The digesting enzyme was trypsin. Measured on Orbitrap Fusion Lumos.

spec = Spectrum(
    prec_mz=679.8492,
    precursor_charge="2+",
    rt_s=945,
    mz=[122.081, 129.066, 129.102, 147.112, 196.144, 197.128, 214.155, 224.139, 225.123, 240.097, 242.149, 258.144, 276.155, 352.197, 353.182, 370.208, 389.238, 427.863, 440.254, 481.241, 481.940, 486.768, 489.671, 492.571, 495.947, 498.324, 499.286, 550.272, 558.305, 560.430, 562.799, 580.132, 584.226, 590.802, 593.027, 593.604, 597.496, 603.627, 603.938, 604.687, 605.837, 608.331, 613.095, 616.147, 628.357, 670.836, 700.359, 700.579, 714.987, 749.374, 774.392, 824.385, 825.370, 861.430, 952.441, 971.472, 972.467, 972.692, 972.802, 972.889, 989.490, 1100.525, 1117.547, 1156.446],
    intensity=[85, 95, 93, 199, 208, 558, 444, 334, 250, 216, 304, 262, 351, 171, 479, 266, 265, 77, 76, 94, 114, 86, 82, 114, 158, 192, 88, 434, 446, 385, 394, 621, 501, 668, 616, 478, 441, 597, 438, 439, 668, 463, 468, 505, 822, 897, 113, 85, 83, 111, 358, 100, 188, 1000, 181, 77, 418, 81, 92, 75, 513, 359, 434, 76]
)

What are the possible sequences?
QLQQSQEQLEK, 0.99

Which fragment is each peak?
861.430,y7
670.836,p-H2O^2
989.490,y8
353.182,b3-NH3
214.155,a2
550.272,y9-H2O^2
1117.547,y9
972.467,y8-NH3
1100.525,y9-NH3
774.392,y6
276.155,y2
224.139,b2-H2O
242.149,b2
370.208,b3
389.238,y3
258.144,y2-H2O
225.123,b2-NH3
147.112,y1
825.370,b7-NH3
952.441,b8-H2O
352.197,b3-H2O
824.385,b7-H2O
481.241,b4-NH3
129.102,y1-H2O
499.286,y4-H2O
971.472,y8-H2O

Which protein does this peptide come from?
DNA-directed RNA polymerase subunit (SS50377_11244, V6LVF5), residues 754 to 764.